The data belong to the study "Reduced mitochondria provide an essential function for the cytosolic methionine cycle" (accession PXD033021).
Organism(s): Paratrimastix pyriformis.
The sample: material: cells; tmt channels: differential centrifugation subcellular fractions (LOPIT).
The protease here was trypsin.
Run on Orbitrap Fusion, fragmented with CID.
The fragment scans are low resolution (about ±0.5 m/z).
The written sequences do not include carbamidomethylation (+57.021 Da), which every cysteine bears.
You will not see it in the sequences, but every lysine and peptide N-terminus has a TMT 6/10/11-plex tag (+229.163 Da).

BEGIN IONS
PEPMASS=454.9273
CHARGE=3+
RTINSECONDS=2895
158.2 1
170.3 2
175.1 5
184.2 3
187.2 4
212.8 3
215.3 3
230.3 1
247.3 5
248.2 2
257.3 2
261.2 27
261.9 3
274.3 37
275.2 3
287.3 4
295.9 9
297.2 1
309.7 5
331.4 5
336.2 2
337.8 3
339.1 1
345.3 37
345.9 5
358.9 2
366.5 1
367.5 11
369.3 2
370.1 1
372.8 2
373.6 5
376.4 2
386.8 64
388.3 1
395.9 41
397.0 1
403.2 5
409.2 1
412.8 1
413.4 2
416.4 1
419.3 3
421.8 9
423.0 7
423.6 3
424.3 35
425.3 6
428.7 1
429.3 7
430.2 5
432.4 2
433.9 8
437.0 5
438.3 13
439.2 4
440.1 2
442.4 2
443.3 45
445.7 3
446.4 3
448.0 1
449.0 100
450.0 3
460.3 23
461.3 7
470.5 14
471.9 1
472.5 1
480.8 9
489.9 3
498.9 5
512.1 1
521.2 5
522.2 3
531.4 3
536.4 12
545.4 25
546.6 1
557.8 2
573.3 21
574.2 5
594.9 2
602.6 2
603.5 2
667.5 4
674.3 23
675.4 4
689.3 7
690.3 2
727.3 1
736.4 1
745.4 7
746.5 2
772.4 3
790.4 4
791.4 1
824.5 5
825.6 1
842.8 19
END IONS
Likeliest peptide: HGPPATIGEVR (0.99)
Molecular formula: C57[13C]4H100N17[15N]O17
Error: -1.3 ppm
Share of listed intensity explained: 72%
Protein match: RNA ligase (PAPYR_6741, A0ABQ8UEM1)
Residues: 537-547
Species: Paratrimastix pyriformis
Precursor neutral mass: 1361.760 Da
Marked peaks: 449.0 (precursor-H2O 3+) | 386.8 (b6-H2O 2+) | 443.3 (b7-H2O 2+ or y4-NH3) | 395.9 (b6 2+) | 274.3 (y2) | 345.3 (b5 2+) | 424.3 (b2) | 261.2 (b3 2+) | 545.4 (b9 2+) | 674.3 (y6) | 460.3 (y4) | 573.3 (y5) | 470.5 (y9 2+) | 536.4 (b9-H2O 2+) | 480.8 (b8 2+) | 421.8 (y8 2+) | 745.4 (y7) | 689.3 (b5) | 461.3 (y4 isotope) | 425.3 (b2 isotope) | 175.1 (y1) | 403.2 (y3) | 498.9 (y10 2+) | 521.2 (b3) | 574.2 (y5 isotope) | 675.4 (y6 isotope) | 287.3 (y5 2+) | 790.4 (b6) | 337.8 (y6 2+) | 746.5 (y7 isotope) | 690.3 (b5 isotope) | 791.4 (b6 isotope)